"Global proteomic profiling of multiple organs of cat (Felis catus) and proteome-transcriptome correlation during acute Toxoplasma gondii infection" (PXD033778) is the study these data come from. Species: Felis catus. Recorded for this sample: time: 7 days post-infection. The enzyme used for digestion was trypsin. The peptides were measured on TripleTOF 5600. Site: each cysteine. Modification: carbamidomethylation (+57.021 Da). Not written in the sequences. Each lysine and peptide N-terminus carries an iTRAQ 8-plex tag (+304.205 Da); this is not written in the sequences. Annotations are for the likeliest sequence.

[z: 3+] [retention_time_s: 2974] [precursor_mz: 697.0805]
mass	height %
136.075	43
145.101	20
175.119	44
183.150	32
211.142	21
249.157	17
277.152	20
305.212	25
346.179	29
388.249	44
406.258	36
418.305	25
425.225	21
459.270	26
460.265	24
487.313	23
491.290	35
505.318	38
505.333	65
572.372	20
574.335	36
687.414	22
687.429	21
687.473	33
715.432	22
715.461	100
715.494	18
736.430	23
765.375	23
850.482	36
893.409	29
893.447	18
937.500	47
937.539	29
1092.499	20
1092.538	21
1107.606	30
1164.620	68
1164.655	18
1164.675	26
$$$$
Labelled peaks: 136.075 is Y immonium, 175.119 is y1, 183.150 is int(PL-CO), 211.142 is int(PL), 249.157 is int(YI-CO), 277.152 is int(YI), 305.212 is cleaved tag, 406.258 is b1, 487.313 is b2-H2O, 505.333 is b2, 574.335 is y5, 687.414 is y6, 687.473 is a4, 715.461 is b4, 850.482 is y7, 937.500 is y8, 1107.606 is y10, 1164.620 is y11
Proposed peptide: TVPLPIGGLSYIQGLTR
Reliability: 99%
Alternative assignments: -
Modifications: only the fixed ones | Explained intensity: 56% | Cleavages seen: 10 of 16 | Source protein: Medium-chain acyl-CoA ligase ACSF2, mitochondrial (ACSF2, A0ABI8ADC0) | Residues: 22-38 | Protein's organism: Felis catus | Neutral mass: 2088.220 Da | Stretches of unproven order: P3-L4, P5-I6, G8-L9, Q13-T16